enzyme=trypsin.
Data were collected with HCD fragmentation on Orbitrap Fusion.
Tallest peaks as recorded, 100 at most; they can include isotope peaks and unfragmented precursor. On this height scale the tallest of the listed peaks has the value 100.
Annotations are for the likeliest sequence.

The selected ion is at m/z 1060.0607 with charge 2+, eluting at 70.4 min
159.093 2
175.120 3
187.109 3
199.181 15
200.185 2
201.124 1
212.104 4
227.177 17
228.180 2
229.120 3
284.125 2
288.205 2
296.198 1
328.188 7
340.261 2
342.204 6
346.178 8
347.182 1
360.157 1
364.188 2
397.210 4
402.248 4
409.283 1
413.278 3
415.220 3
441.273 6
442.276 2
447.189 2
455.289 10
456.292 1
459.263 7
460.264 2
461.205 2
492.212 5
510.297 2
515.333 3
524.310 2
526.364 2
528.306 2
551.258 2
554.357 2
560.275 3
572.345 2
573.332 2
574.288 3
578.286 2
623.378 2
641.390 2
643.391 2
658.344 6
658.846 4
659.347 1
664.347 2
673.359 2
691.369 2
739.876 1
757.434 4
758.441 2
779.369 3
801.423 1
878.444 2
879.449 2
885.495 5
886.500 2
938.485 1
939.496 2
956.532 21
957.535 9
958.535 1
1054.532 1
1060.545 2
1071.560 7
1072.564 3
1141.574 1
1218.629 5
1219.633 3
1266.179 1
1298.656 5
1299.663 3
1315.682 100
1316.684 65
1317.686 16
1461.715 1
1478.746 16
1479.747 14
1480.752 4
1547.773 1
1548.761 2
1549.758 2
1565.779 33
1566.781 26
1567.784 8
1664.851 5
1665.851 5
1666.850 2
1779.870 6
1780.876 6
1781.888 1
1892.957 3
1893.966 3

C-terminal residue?
Arginine [R].

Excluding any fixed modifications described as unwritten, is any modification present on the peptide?
None.

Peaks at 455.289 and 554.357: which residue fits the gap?
The gap comes to 99.068. The residue that fits is valine (V), residue mass 99.068.

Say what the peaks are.
1315.682 y11
1316.684 y11 13C
1565.779 y13
1566.781 y13 13C
956.532 y8
227.177 b2
1317.686 y11 13C2
1478.746 y12
199.181 a2
1479.747 y12 13C
455.289 b4
957.535 y8 13C
1567.784 y13 13C2
1071.560 y9
328.188 int(LDV)
1779.870 y15
342.204 int(ILD)
441.273 int(ILDV)
1780.876 y15 13C
658.344 y11 2+
1298.656 y11-NH3
1218.629 y10
1664.851 y14
1665.851 y14 13C
885.495 y7
1480.752 y12 13C2
757.434 y6
658.846 y11 2+ 13C
402.248 y3
1892.957 y16
229.120 int(LD)
1072.564 y9 13C
175.120 y1
1219.633 y10 13C
1893.966 y16 13C
415.220 int(LDVS)
1299.663 y11-NH3 13C
515.333 y4
187.109 int(VS)
340.261 b3
1666.850 y14 13C2
200.185 a2 13C
758.441 y6 13C
526.364 a5
1549.758 y13-NH3 13C
643.391 y5
623.378 b6-H2O
886.500 y7 13C
641.390 b6
1548.761 y13-NH3
288.205 y2
554.357 b5
228.180 b2 13C
442.276 int(ILDV) 13C
1547.773 y13-H2O
739.876 y12 2+
1461.715 y12-NH3
1781.888 y15 13C2
360.157 int(PFD)
1054.532 y9-NH3
659.347 y11 2+ 13C2
201.124 int(LD-CO)
958.535 y8 13C2
456.292 b4 13C

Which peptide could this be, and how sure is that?
LILDVSYPFDAQNQLNLR
Assignment confidence: 99%
Alternatives: n/a

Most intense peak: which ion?
m/z 1315.682: y11, the last 11 residues (PFDAQNQLNLR), charge 1+.

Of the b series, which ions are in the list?
b2, b3, b4, b5 and b6.

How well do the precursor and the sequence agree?
Expected m/z 1060.0628; deviation -1.9 ppm.

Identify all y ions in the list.
y1, y2, y3, y4, y5, y6, y7, y8, y9, y10, y11, y12, y13, y14, y15 and y16.